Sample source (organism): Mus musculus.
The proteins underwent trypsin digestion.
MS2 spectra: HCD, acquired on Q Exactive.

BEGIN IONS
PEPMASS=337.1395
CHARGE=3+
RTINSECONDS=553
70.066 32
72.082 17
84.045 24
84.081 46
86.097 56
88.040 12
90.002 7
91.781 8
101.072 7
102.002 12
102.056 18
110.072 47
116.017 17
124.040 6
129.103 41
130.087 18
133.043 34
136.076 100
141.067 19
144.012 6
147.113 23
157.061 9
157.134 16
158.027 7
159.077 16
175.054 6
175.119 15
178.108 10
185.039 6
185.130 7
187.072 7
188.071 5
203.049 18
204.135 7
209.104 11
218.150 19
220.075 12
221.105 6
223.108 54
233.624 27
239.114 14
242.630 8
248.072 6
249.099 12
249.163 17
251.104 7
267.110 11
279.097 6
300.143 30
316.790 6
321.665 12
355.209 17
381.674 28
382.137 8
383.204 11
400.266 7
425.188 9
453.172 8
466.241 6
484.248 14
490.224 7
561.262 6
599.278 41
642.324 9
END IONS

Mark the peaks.
  84.045 imm E-H2O
  84.081 imm K-NH3
  88.040 imm D
  102.056 imm E
  110.072 imm H
  129.103 y1-H2O
  130.087 y1-NH3
  133.043 a1
  136.076 imm Y
  147.113 y1
  178.108 y3^2+
  209.104 internal HA
  218.150 y2
  220.075 a2
  223.108 internal SY-CO
  233.624 y4-H2O^2+
  239.114 internal EH-CO
  242.630 y4^2+
  248.072 b2
  249.099 internal EH-H2O
  251.104 internal SY
  267.110 internal EH
  279.097 internal YD
  300.143 y5^2+
  355.209 y3
  381.674 y6^2+
  382.137 internal DEH
  425.188 y7^2+
  453.172 internal DEHA
  466.241 y4-H2O
  484.248 y4
  599.278 y5

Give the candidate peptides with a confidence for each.
C(cam)SYDEHAK
Match probability: 0.99

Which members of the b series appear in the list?
b2.

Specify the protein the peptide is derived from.
Albumin (Alb, P07724), residues 58 to 65.

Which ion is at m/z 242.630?
The ion observed at m/z 242.630 is y4^2+. It represents the last 4 residues (EHAK), charge 2+.

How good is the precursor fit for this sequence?
Theoretical m/z = 337.1396, thus error = -0.4 ppm.